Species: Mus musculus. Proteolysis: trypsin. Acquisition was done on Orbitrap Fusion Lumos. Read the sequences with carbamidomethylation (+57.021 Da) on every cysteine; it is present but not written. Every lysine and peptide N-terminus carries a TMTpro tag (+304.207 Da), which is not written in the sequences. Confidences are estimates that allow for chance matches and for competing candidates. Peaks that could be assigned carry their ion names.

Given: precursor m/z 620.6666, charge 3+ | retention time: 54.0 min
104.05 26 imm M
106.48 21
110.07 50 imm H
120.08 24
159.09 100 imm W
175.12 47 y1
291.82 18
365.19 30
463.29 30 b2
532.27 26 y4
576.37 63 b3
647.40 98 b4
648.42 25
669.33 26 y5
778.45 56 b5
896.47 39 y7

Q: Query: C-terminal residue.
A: Arginine [R].

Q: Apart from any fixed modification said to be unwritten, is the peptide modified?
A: No, none.

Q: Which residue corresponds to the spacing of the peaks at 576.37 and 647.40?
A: Delta = 71.03; match: alanine (A) (residue mass 71.04).

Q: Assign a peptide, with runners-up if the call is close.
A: SALAMWLNHLEDR, 0.99

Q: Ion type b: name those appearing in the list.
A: b2, b3, b4 and b5.